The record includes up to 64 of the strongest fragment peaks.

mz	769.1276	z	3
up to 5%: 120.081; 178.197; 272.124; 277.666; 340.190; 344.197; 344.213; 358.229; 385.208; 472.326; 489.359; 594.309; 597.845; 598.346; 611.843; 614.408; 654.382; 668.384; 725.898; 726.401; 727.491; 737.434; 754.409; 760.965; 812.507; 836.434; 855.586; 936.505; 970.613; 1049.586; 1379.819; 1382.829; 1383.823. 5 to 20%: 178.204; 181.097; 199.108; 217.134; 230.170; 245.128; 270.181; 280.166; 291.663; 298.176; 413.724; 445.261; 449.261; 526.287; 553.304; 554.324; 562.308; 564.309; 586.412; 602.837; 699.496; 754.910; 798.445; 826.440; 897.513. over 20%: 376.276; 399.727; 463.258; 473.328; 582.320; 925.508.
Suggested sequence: [TMT6plex]-QSHPFVPTVLDGVLLPK[TMT6plex]
Probability: 0.99
Other possibilities: none
Mods: a TMT 6/10/11-plex tag on the N-terminus and a TMT 6/10/11-plex tag on K17 | Precursor error: -0.1 ppm | Explained intensity: 81% | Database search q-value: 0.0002 | Protein's organism: Mus musculus | Neutral mass: 2304.361 Da | Residues the ladder does not order: P7-T8
Identified fragments: 120.081 -> imm. F | 181.097 -> internal-PT-18 | 199.108 -> internal-PT | 217.134 -> internal-PF-28 | 230.170 -> whole tag | 245.128 -> internal-PF | 270.181 -> internal-GVL | 272.124 -> internal-DGV | 280.166 -> internal-VPT-18 | 291.663 -> b3^2 | 298.176 -> internal-VPT | 340.190 -> b4^2 | 344.197 -> internal-PFV | 358.229 -> b1 | 376.276 -> y1 | 385.208 -> internal-VLDG | 413.724 -> b5^2 | 445.261 -> b2 | 463.258 -> b6^2 | 473.328 -> y2 | 526.287 -> internal-PTVLD | 553.304 -> b8-18^2 | 554.324 -> a3 | 562.308 -> b8^2 | 564.309 -> b3-18 | 582.320 -> b3 | 586.412 -> y3 | 602.837 -> b9-18^2 | 611.843 -> b9^2 | 668.384 -> b10^2 | 699.496 -> y4 | 725.898 -> b11^2 | 726.401 -> b11^2 M+1 | 754.409 -> b12^2 | 798.445 -> a5 | 826.440 -> b5 | 855.586 -> y6 | 897.513 -> a6 | 925.508 -> b6 | 970.613 -> y7

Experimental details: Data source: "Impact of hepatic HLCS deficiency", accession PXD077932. The sample derives from Mus musculus. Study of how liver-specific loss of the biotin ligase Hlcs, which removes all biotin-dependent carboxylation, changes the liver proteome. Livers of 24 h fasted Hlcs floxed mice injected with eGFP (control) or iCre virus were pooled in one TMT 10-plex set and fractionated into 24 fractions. Experimental condition: run type: fraction series; material: liver; genotype: Hlcs floxed; time: 24 h fasted; tmt mix: eGFP-injected control and iCre-injected Hlcs liver knockout; fraction: 12. Proteolytic enzyme: trypsin. The measurements used Orbitrap Fusion Lumos as the mass spectrometer and HCD for fragmentation.